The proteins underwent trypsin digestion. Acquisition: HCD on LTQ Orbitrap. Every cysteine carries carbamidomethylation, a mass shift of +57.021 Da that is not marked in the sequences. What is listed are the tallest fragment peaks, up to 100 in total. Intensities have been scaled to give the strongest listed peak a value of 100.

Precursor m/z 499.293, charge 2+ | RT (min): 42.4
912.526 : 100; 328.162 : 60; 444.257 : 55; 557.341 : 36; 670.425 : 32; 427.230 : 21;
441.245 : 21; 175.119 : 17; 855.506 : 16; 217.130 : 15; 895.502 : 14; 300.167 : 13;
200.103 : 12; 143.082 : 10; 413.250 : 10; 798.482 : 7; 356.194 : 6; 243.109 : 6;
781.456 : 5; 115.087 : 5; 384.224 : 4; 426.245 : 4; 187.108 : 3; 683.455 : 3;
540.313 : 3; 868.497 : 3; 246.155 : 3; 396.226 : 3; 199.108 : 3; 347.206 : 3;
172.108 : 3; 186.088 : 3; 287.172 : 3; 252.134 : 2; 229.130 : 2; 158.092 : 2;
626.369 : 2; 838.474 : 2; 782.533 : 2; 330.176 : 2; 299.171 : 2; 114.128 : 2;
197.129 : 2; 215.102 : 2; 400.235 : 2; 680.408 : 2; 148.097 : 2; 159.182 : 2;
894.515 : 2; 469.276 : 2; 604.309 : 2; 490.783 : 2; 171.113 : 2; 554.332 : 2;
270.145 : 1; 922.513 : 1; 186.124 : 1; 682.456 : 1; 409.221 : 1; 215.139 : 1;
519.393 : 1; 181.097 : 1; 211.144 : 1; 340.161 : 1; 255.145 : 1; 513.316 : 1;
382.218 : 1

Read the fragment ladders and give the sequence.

In neutral form, the 2+ precursor at m/z 499.293 has a mass of 996.571 Da.

The y series is read from the C-terminus and starts from water plus a proton (19.018):
y1 175.119: +156.101 = R
y2 246.155: +71.036 = A
y3 347.206: +101.051 = T
y4 444.257: +97.051 = P
y5 557.341: +113.084 = L/I
y6 670.425: +113.084 = L/I
y7 798.482: +128.057 = Q
y8 855.506: +57.024 = G
y9 912.526: +57.020 = G
Whole peptide (MH+) minus the last y ion: 85.05 = G with the terminal +28.03

In the b series, reading runs from the N-terminus and begins at a proton (1.007):
b2 143.082: +142.075 = possibly A + A
b3 200.103: +57.021 = G
b4 328.162: +128.059 = Q
b5 441.245: +113.083 = L/I
b6 554.332: +113.087 = L/I

Peptide: (+28.03)-GGGQIIPTAR | calculated mass: 996.572 Da. The ladders do not distinguish L from I.

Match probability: 0.90
Peaks accounted for:
175.119 → y1
246.155 → y2
347.206 → y3
444.257 → y4
557.341 → y5
670.425 → y6
798.482 → y7
855.506 → y8
912.526 → y9
143.082 → b2
200.103 → b3
328.162 → b4
441.245 → b5
554.332 → b6
158.092 → y1-17
229.130 → y2-17
330.176 → y3-17
426.245 → y4-18
427.230 → y4-17
540.313 → y5-17
781.456 → y7-17
838.474 → y8-17
894.515 → y9-18
895.502 → y9-17
115.087 → a2
172.108 → a3
300.167 → a4
413.250 → a5
490.783 → precursor-17(2+)
171.113 → int(PT-28)
181.097 → int(PT-18)
186.088 → int(GQ)
199.108 → int(PT)
211.144 → int(IP)
243.109 → int(GGQ)
252.134 → int(PTA-18)
270.145 → int(PTA)
299.171 → int(GQI)
356.194 → int(GGQI)